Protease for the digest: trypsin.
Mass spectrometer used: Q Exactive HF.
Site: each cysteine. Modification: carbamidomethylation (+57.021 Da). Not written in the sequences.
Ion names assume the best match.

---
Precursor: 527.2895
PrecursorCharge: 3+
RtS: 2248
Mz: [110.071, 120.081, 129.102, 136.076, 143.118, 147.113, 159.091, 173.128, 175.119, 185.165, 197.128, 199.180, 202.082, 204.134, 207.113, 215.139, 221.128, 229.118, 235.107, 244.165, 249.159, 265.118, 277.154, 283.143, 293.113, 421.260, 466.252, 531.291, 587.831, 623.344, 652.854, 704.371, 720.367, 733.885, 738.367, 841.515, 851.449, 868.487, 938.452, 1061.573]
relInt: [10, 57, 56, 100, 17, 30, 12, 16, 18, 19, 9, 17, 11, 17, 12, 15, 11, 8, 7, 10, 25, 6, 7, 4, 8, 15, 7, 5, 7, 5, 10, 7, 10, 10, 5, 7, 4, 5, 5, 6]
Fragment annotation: {"y1": 147.113, "y2": 204.134, "y9": 1061.573, "y9^2+": 531.291, "y10^2+": 587.831, "y12^2+": 733.885, "b2": 277.154, "y1-H2O": 129.102, "a2": 249.159, "YE-CO internal": 265.118, "YE internal": 293.113, "imm(F)": 120.081, "imm(Y)": 136.076}
Plausible peptides:
  IYEISQRPEFLGK (0.99)
Modified residues: none; Calculated mass: 1578.8406 Da; Precursor mass error: +3.8 ppm; Intensity explained: 55%; Bond coverage: 6 of 12; Measured neutral mass: 1578.847 Da; Order not shown by the fragments: S5-L11